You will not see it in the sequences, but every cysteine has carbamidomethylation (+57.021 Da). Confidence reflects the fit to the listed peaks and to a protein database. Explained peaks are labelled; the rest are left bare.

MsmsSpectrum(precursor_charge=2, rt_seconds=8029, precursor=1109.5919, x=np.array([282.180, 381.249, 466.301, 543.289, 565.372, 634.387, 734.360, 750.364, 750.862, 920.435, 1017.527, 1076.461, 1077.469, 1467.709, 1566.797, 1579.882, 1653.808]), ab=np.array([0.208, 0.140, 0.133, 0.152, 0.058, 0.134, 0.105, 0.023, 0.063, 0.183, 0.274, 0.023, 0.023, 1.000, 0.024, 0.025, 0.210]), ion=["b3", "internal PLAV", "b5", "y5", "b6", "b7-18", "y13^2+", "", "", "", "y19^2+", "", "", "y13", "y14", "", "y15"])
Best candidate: ALPLAVSVPSHCALMKPAAER
Estimated confidence: 0.90
Also possible: none close
Mass error: -3.1 ppm | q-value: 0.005 | Organism: Pseudomonas putida

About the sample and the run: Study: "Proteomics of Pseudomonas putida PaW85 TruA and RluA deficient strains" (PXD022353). Material from Pseudomonas putida KT2440 was analysed. Experimental condition: strain: PaW85 (KT2440 isogenic); material: whole cells; genotype: wild type; medium: M9 glucose + casamino acids; time: mid-log phase. The peptides result from digestion with trypsin. MS used: LTQ Orbitrap XL.